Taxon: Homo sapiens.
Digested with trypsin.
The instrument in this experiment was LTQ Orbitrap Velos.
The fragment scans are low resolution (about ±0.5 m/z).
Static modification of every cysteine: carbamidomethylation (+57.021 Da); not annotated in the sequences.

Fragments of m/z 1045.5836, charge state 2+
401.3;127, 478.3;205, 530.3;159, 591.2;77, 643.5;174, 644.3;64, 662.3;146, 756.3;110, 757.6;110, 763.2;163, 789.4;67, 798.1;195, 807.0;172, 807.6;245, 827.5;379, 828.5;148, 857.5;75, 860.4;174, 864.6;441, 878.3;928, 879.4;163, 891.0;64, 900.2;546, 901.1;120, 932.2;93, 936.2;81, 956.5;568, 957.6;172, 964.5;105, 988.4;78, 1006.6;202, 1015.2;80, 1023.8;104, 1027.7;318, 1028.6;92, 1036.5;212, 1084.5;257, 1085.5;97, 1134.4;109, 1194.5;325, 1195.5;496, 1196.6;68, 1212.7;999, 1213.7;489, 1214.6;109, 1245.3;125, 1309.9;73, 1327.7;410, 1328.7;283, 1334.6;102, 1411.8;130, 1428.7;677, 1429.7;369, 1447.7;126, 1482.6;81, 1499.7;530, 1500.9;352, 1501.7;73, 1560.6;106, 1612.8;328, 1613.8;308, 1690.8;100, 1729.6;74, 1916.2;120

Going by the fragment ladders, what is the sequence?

For the precursor at m/z 1045.5836 in charge state 2+, the neutral mass is 2089.153 Da.

y series, C-terminal end first, starting from the mass of water plus a proton (19.018):
y? 401.3: +382.3 = an unresolved gap
y? 530.3: +129.0 = E
y? 643.5: +113.2 = L/I
y? 756.3: +112.8 = L/I
y? 827.5: +71.2 = A
y? 956.5: +129.0 = E
y? 1084.5: +128.0 = K/Q
y? 1212.7: +128.2 = K/Q
y? 1327.7: +115.0 = D
y? 1428.7: +101.0 = T
y? 1499.7: +71.0 = A
y? 1612.8: +113.1 = L/I
Gap between the last y ion and the whole peptide (MH+): 477.4 = an unresolved gap

b ladder as read from the N-terminus, with a proton (1.007) as the base:
b? 478.3: +477.3 = an unresolved gap
b? 591.2: +112.9 = L/I
b? 662.3: +71.1 = A
b? 878.3: +216.0 = a gap that could be D + T, or E + S
b? 1134.4: +256.1 = a mass that would fit K/Q + K/Q
b? 1334.6: +200.2 = a gap that could be A + E, or L/I + S, or T + V
b? 1447.7: +113.1 = L/I

From these steps alone: <gap 477.3>LATD(K/Q)(K/Q)EALLE<gap 382.3>. Any L could be I.

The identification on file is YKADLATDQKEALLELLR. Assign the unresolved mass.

477.3 = YKAD (calculated 477.222)
382.3 = LLR (calculated 382.269)
The peptide's calculated mass is 2089.142 Da.

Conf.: near certain
Labelled peaks:
401.3 → y3
530.3 → y4
643.5 → y5
756.3 → y6
827.5 → y7
956.5 → y8
1084.5 → y9
1212.7 → y10
1327.7 → y11
1428.7 → y12
1499.7 → y13
1612.8 → y14
807.0 → y14++
864.6 → y15++
900.2 → y16++
964.5 → y17++
478.3 → b4
591.2 → b5
662.3 → b6
878.3 → b8
1134.4 → b10
1334.6 → b12
1447.7 → b13
798.1 → y14-H2O++
891.0 → y16-H2O++
860.4 → b8-H2O
988.4 → b9-H2O
1036.5 → prec-H2O++
828.5 → y7 iso1
879.4 → b8 iso1
957.6 → y8 iso1
1085.5 → y9 iso1
1213.7 → y10 iso1
1328.7 → y11 iso1
1429.7 → y12 iso1
1500.9 → y13 iso1
1613.8 → y14 iso1